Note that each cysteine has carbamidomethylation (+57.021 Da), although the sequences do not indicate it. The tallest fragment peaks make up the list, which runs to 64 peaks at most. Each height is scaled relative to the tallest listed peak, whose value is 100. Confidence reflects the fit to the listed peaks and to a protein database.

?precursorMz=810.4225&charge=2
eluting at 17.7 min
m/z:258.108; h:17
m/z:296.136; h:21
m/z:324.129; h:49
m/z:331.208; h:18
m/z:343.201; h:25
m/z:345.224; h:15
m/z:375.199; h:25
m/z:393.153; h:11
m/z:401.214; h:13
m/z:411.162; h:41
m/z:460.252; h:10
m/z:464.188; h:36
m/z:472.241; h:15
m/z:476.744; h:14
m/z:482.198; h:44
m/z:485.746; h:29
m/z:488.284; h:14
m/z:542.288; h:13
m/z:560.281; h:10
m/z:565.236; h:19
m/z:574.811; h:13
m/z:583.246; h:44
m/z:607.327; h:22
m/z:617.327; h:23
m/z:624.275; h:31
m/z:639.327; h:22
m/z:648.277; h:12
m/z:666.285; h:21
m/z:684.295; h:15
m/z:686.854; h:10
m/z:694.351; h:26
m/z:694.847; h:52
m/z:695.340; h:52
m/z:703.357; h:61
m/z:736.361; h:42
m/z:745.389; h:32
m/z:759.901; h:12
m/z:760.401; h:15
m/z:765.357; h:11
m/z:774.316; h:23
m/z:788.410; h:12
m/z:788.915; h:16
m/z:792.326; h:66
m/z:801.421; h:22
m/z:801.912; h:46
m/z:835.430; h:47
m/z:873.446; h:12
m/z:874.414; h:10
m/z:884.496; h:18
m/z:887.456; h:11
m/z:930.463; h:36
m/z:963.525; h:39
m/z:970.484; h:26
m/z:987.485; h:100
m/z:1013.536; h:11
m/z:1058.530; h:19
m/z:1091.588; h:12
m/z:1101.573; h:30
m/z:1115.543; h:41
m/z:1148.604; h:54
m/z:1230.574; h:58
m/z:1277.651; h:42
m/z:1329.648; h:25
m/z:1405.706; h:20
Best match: TLQEGQKVEFDVAR [tentative]; else TLQEGQKVEFEVGR [tentative]
Measured neutral mass: 1618.830 Da
Peaks accounted for, assuming the first:
703.357,y12(2+)
1148.604,y10
694.847,y12-NH3(2+)
835.430,y7
801.912,p-NH3(2+)
736.361,y6
1277.651,y11
963.525,y8
694.351,y12-H2O(2+)
343.201,b3
607.327,y5
639.327,y11(2+)
801.421,p-H2O(2+)
1405.706,y12
884.496,b8
345.224,y3
472.241,b4
760.401,y13(2+)+i
574.811,y10(2+)
759.901,y13(2+)
1091.588,y9
1013.536,b9
460.252,y4
Likely also present: ITVDKDNTTIVDGAGGQQEIEAR (3+), giving y3 375.199, y4 488.284, y5 617.327, y6 745.389, y7 873.446, y8 930.463, y9 987.485, y10 1058.530, y11 1115.543, y12 1230.574, y13 1329.648

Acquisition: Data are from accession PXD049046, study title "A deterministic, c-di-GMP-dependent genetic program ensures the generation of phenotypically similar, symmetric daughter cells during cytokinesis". The analysed material came from Myxococcus xanthus. Sample details: material: cells; treatment: biotin 100 µM and cephalexin 35 µg/ml; time: 4 h; medium: 1% CTT liquid medium; extract: streptavidin enrichment of biotinylated proteins, on-bead tryptic digest. The proteins were cleaved with trypsin. Fragmentation was carried out by HCD, with Orbitrap Exploris 480 as the instrument.